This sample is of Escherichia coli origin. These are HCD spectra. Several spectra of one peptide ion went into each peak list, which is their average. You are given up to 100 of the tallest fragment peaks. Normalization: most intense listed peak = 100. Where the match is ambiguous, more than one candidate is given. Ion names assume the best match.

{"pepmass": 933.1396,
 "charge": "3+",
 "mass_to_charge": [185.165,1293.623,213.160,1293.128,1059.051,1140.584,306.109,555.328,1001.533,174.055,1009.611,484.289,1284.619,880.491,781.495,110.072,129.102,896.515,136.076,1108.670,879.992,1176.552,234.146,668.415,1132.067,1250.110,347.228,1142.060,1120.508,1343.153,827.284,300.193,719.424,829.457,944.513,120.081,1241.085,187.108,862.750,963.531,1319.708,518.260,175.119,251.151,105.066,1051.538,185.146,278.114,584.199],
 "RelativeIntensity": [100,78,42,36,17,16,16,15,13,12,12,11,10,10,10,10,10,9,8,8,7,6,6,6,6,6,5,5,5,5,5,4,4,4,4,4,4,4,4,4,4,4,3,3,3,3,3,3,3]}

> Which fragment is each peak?
234.15 → y2+
347.23 → y3+
484.29 → y4+
555.33 → y5+
668.42 → y6+
781.50 → y7+
896.52 → y8+
1009.61 → y9+
1108.67 → y10+
719.42 → y13++
829.46 → y15++
879.99 → y16++
944.51 → y17++
1001.53 → y18++
1059.05 → y19++
1140.58 → y20++
1293.13 → y22++
213.16 → b2+
300.19 → b3+
518.26 → b4+
129.10 → y1-H2O+
1132.07 → y20-NH3++
1241.09 → y21-NH3++
1284.62 → y22-NH3++
185.17 → a2+
187.11 → internal-VS
251.15 → internal-HI
278.11 → internal-SW(+31.99)-CO
306.11 → internal-SW(+31.99)
584.20 → internal-SW(+31.99)YD
110.07 → Imm-H
136.08 → Imm-Y
880.49 → y16++ M+1
1293.62 → y22++ M+1

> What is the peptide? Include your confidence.
LVSW(+31.99)YDNETGYSNKVLDLIAHISK
Conf.: firm
Lower-ranked matches: nothing close

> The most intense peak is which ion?
The ion a2+ gives the peak at m/z 185.165; it corresponds to the first 2 residues (LV), charge 1+, minus CO.